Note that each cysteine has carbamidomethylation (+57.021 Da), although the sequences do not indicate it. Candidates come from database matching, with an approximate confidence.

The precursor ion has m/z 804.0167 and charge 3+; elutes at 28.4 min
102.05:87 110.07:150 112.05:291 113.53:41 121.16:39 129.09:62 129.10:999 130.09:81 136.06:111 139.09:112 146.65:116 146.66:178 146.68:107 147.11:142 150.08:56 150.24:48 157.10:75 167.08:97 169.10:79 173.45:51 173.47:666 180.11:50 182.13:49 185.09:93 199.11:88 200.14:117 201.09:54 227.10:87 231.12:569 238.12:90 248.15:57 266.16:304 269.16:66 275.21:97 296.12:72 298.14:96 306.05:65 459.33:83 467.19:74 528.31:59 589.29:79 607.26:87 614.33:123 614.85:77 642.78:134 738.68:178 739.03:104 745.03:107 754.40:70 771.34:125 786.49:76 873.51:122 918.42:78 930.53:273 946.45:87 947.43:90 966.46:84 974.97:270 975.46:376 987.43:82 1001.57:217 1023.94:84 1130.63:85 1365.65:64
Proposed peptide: KHPGGGES(+79.97)DAS(+79.97)PEAGSGGGGVALKK
Chance of being right: 90%
PTMs: phosphorylation on S8 and phosphorylation on S11
Molecular formula: C93H154N30O41P2
Precursor mass error: -3.3 ppm
Intensity explained: 33%
Cleavages seen: 8 of 24
Fragment assignments: 147.11: y1 | 275.21: y2 | 459.33: y4 | 873.51: y10 | 930.53: y11 | 1001.57: y12 | 614.33: y14 2+ | 266.16: b2 | 129.10: y1-H2O | 130.09: y1-NH3 | 1023.94: y23-H3PO4 2+ | 248.15: b2-H2O | 298.14: PEA internal | 102.05: Imm-E | 110.07: Imm-H

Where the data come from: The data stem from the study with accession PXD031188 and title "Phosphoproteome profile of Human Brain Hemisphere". The biological source of the sample is Homo sapiens. Enzyme: trypsin. The fragmentation method was HCD, and the measurements were made on Orbitrap Fusion.